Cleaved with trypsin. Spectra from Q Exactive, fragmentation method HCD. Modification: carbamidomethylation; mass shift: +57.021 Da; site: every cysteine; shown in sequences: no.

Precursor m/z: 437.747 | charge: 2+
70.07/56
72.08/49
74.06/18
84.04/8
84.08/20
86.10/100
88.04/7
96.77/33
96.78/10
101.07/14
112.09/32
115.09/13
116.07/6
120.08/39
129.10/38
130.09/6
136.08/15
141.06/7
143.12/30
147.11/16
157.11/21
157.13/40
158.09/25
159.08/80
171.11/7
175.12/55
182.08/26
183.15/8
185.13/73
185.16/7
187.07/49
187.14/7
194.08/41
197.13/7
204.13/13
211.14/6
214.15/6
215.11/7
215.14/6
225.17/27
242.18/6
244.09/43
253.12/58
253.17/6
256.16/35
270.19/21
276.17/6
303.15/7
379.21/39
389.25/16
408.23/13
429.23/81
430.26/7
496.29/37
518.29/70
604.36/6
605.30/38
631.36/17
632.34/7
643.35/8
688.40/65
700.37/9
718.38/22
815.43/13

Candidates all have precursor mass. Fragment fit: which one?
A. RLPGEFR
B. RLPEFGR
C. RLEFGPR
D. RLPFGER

B, RLPEFGR. The matched b and y ions number 6 for A, 9 for B, 6 for C and 6 for D.

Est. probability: 0.95
Matched peaks: {"70.07": "P immonium", "84.04": "E-18 immonium", "86.10": "L/I immonium", "112.09": "R-17 immonium", "120.08": "F immonium", "157.11": "y1-18", "158.09": "y1-17", "175.12": "y1", "215.11": "y2-17", "253.17": "b2-17", "270.19": "b2", "303.15": "y5(2+)", "379.21": "y3", "429.23": "parent-17(2+)", "496.29": "b4", "605.30": "y5", "643.35": "b5", "700.37": "b6", "718.38": "y6"}